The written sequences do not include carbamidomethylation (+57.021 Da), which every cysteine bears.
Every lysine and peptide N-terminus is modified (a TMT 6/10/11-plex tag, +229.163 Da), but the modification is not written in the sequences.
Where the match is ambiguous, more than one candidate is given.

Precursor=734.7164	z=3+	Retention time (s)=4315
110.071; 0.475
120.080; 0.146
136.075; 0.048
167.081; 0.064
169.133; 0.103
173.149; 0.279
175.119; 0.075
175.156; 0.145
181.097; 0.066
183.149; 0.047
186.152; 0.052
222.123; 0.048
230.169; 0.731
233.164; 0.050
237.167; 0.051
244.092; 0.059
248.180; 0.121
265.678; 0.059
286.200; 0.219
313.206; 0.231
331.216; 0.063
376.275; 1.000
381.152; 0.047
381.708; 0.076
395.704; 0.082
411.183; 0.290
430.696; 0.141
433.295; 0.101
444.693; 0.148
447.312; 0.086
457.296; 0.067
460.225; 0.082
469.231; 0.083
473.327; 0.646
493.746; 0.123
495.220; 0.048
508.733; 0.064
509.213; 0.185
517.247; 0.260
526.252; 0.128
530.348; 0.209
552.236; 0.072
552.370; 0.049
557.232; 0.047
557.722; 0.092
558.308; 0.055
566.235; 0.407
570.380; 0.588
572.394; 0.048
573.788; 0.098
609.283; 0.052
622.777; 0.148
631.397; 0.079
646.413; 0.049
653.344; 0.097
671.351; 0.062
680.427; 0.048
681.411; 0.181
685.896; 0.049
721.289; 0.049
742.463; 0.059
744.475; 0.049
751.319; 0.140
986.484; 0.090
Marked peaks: 376.275 y_1 | 473.327 y_2 | 237.167 y_2 2+ | 570.380 y_3 | 411.183 b_1 | 751.319 b_4 | 444.693 b_5 2+ | 509.213 b_6 2+ | 566.235 b_7 2+ | 622.777 b_8 2+ | 552.370 y_3-H2O | 680.427 y_4-H2O | 681.411 y_4-NH3 | 653.344 b_4-H3PO4 | 395.704 b_5-H3PO4 2+ | 460.225 b_6-H3PO4 2+ | 517.247 b_7-H3PO4 2+ | 557.232 b_7-H2O 2+ | 557.722 b_7-NH3 2+ | 573.788 b_8-H3PO4 2+ | 609.283 a_3 | 244.092 int EN | 381.152 int ENH | 721.289 int PENHEN | 110.071 Imm-H | 120.080 Imm-F | 230.169 tag ion
Candidate sequences:
1) T[+79.9663]PENHENLFLQPPK - 99%
Molecular formula: C91[13C]8H155N22[15N]2O30P
Species: Homo sapiens
Order taken from the database: P2-N4, F9-Q11

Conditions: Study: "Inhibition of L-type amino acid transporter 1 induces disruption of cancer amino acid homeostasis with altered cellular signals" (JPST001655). Derived from Homo sapiens. Sample details: material: biliary tract cancer cells; strain: KKU-100; time: 15 min; extract: Fe(III)-IMAC phosphopeptide enrichment. Cleaved with trypsin. Instrument | Q Exactive.